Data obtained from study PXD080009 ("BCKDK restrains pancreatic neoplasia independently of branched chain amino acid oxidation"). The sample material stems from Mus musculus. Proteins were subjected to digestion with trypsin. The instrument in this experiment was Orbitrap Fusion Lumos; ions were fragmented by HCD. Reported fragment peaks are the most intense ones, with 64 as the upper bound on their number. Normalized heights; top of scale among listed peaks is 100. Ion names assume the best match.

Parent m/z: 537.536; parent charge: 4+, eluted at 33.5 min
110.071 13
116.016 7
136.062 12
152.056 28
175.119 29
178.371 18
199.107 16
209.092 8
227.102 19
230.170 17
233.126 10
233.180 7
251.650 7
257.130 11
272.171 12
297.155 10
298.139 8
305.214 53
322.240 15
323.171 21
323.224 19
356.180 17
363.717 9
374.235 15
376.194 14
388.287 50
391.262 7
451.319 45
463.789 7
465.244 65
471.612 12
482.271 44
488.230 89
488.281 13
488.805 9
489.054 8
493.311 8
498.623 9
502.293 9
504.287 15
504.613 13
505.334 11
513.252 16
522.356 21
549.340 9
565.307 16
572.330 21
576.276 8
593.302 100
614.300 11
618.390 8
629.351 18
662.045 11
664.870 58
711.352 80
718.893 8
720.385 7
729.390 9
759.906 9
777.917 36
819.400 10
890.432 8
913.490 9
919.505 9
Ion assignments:
mz,ion
110.07,immonium H
175.12,y_1
199.11,int. PT
209.09,int. PE-H2O
227.10,int. PE
257.13,y_4^2
298.14,int. PEA
305.21,intact tag
356.18,y_6^2
376.19,y_3
465.24,b_1
513.25,y_4
565.31,a_2
572.33,y_7^2
576.28,b_2-NH3
593.30,b_2
614.30,y_5
618.39,int. ANK[+304.2071]
629.35,y_8^2
664.87,y_9^2
711.35,y_6
718.89,b_7^2
720.39,y_10-H2O^2
729.39,y_10^2
777.92,y_11^2
819.40,b_4
890.43,b_5
Best match: [+304.2071]-C[+57.0215]QPEANK[+304.2071]PTHSNR - secure
Molecular formula: C77[13C]14H149N25[15N]4O28S; Explained intensity: 52%; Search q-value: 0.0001; From protein: La ribonucleoprotein 1B (Larp1b, F6U5V1); Protein positions: 308-320; Taxon: Mus musculus; Precursor neutral mass: 2146.115 Da; Order taken from the database: S11-N12